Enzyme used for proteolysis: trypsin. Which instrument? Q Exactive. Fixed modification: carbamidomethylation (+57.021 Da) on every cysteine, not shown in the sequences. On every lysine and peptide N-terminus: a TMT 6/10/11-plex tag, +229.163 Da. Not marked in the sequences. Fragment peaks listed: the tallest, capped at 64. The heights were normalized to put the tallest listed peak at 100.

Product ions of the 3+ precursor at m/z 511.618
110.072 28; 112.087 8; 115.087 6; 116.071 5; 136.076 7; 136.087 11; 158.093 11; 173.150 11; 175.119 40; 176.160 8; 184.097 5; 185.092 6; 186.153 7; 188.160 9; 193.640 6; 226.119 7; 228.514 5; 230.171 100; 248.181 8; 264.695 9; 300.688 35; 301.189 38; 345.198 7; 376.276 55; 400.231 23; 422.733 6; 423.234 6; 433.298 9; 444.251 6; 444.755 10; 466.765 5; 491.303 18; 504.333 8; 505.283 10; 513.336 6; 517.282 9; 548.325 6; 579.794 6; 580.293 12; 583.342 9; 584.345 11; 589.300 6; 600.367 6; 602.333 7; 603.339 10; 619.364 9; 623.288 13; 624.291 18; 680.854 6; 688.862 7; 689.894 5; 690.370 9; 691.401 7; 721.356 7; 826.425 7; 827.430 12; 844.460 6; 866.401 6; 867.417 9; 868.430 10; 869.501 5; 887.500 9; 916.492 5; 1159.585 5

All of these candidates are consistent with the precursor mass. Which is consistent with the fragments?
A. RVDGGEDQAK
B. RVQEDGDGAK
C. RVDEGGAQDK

Choice C (RVDEGGAQDK). Matching b and y ions: 4 for A, 4 for B and 6 for C.

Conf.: almost certain
Matched peaks: imm R-NH3 (112.087), b(1) 2+ (193.640), whole tag (230.171), b(3) 2+ (300.688), y(1) (376.276), y(2) (491.303), b(3)-NH3 (583.342), b(3) (600.367), y(3)-NH3 (602.333), y(3) (619.364), b(6)-NH3 (826.425)